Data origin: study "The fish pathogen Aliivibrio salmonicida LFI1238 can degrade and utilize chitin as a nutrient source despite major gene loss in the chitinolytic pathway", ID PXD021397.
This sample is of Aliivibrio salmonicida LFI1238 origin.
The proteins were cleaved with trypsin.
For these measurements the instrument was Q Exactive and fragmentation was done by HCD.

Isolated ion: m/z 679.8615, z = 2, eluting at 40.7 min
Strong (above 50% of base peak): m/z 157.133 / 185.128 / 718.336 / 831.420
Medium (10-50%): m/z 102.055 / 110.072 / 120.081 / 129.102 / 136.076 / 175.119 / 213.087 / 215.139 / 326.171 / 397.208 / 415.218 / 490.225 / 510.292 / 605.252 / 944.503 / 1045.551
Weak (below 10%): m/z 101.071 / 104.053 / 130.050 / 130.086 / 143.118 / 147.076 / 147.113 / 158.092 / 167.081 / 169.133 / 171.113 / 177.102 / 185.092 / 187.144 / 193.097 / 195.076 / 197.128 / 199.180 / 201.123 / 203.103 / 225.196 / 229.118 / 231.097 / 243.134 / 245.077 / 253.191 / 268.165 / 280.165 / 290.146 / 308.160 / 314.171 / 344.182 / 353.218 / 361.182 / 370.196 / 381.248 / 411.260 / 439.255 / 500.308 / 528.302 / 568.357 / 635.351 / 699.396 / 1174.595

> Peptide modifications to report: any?
Nope.

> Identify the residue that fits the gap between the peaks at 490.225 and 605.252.
Gap 115.027: aspartate (D), residue mass 115.027.

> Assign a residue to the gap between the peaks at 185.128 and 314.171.
Delta = 129.043; match: glutamate (E) (residue mass 129.043).

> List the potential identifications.
* AIETLILDEADR, 99%

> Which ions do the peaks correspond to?
102.055 = immonium E; 157.133 = a2; 158.092 = y1-NH3; 175.119 = y1; 185.128 = b2; 187.144 = internal TL-CO; 197.128 = internal TL-H2O; 201.123 = internal LD-CO; 203.103 = internal ET-CO; 213.087 = internal ET-H2O; 215.139 = internal TL; 229.118 = internal LD; 231.097 = internal ET; 243.134 = internal IE; 245.077 = internal DE; 290.146 = y2; 314.171 = b3; 326.171 = internal IET-H2O; 344.182 = internal IET; 361.182 = y3; 397.208 = b4-H2O; 415.218 = b4; 490.225 = y4; 500.308 = a5; 510.292 = b5-H2O; 528.302 = b5; 605.252 = y5; 718.336 = y6; 831.420 = y7; 944.503 = y8; 1045.551 = y9; 1174.595 = y10

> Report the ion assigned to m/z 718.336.
You are looking at y6 at m/z 718.336, which corresponds to the last 6 residues (LDEADR), charge 1+.

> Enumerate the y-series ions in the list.
y1, y2, y3, y4, y5, y6, y7, y8, y9 and y10.

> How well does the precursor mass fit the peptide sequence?
Error -0.3 ppm vs. calculated m/z 679.8617.

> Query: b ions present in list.
b2, b3, b4 and b5.